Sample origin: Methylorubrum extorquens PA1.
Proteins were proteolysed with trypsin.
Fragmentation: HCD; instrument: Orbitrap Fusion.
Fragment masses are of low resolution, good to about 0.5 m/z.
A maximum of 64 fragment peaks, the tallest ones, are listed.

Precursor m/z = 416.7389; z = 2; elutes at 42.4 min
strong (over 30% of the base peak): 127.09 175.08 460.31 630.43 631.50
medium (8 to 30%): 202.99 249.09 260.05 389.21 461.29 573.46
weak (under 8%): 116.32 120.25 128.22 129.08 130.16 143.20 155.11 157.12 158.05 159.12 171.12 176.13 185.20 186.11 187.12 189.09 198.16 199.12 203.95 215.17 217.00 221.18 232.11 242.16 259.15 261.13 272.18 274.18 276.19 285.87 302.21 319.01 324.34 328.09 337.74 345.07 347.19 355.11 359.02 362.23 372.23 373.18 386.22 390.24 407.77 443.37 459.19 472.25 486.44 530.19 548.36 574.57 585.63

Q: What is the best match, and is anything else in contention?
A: AMGLALTR
Confidence in the match: 99%
Lower-ranked matches: n/a

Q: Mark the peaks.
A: 276.19 y2 | 389.21 y3 | 460.31 y4 | 573.46 y5 | 630.43 y6 | 202.99 b2 | 260.05 b3 | 157.12 y1-18 | 259.15 y2-17 | 242.16 b3-18 | 232.11 a3 | 175.08 y1 or a2 | 390.24 y3 M+1 | 461.29 y4 M+1 | 574.57 y5 M+1 | 631.50 y6 M+1

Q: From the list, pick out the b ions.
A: b2 and b3.

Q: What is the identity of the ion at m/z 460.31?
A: That peak, m/z 460.31, is y4: the last 4 residues (ALTR), charge 1+.